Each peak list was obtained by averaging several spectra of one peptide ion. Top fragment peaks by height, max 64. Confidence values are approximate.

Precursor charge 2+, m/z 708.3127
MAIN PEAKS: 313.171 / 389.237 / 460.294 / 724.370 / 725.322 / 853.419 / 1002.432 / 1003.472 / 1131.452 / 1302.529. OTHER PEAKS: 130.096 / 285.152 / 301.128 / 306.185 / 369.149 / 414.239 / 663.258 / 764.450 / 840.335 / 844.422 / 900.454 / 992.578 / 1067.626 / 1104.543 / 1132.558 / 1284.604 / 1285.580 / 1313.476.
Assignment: LGNEC[Methylthio]ETYAELK (prob. 99%)
Mods: methylthio (MMTS) blocking on C5
Cleavages seen: 6 of 11
Protein match: Maltoporin (lamB, P02943)
Order not shown by the fragments: G2-N3, T7-A9, E10-K12
Annotated peaks: 285.152 -> b3, 389.237 -> y3, 724.370 -> y6, 853.419 -> y7, 1002.432 -> y8, 1131.452 -> y9, 1302.529 -> y11

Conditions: Derived from Escherichia coli. These are HCD spectra.